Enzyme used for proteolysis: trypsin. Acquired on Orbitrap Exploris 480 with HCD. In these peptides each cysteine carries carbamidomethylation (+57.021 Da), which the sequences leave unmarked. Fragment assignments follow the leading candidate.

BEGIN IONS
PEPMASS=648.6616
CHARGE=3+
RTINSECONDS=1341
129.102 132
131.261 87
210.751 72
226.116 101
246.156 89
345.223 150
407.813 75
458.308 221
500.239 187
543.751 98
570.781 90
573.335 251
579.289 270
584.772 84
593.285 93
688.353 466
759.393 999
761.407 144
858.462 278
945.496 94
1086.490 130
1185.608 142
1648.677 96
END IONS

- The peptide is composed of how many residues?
  18 amino acid residues.

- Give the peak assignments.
  246.156 y2, 345.223 y3, 458.308 y4, 573.335 y5, 688.353 y6, 759.393 y7, 858.462 y8, 945.496 y9, 129.102 b2(2+), 500.239 b9(2+), 1086.490 b10, 543.751 b10(2+), 593.285 b11(2+), 584.772 b11-NH3(2+), 226.116 internal PQ

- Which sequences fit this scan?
  1. KKEPQGTDDSVADDIVAR (prob. 99%)

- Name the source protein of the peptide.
  Probable serine--tRNA ligase, cytoplasmic (sars-1, Q18678), residues 70 to 87.

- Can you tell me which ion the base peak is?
  Ion: y7. m/z: 759.393. Corresponds to the last 7 residues (ADDIVAR), charge 1+.

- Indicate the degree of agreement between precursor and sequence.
  +1.7 ppm, based on a calculated m/z of 648.6605.